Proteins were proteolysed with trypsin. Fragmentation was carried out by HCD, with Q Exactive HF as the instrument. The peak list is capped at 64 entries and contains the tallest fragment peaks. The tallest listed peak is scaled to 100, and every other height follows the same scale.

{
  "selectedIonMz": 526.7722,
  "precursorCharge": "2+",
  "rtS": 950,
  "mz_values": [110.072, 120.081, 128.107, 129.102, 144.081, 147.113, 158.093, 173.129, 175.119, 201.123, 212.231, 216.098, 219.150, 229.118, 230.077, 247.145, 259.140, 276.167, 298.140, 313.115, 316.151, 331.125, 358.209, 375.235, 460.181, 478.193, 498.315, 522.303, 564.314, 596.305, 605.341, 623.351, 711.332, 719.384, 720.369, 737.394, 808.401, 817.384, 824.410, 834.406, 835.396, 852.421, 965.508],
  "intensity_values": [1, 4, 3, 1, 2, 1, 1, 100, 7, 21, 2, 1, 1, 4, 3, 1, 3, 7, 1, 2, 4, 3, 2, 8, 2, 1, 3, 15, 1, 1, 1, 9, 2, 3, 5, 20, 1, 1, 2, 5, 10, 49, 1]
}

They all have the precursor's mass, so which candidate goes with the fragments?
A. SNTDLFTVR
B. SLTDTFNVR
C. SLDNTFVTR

C, SLDNTFVTR. The b and y ions that match come to 4 for A, 4 for B and 10 for C.

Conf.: 99%
Assigned peaks: immonium F (120.081), y1-NH3 (158.093), a2 (173.129), y1 (175.119), b2 (201.123), NT internal (216.098), FV-CO internal (219.150), LD internal (229.118), DN internal (230.077), FV internal (247.145), y2-NH3 (259.140), y2 (276.167), b3-H2O (298.140), DNT-H2O internal (313.115), b3 (316.151), DNT internal (331.125), y3-NH3 (358.209), y3 (375.235), DNTF internal (478.193), y4 (522.303), y5-H2O (605.341), y5 (623.351), y6-H2O (719.384), y6-NH3 (720.369), y6 (737.394), y7-H2O (834.406), y7-NH3 (835.396), y7 (852.421), y8 (965.508)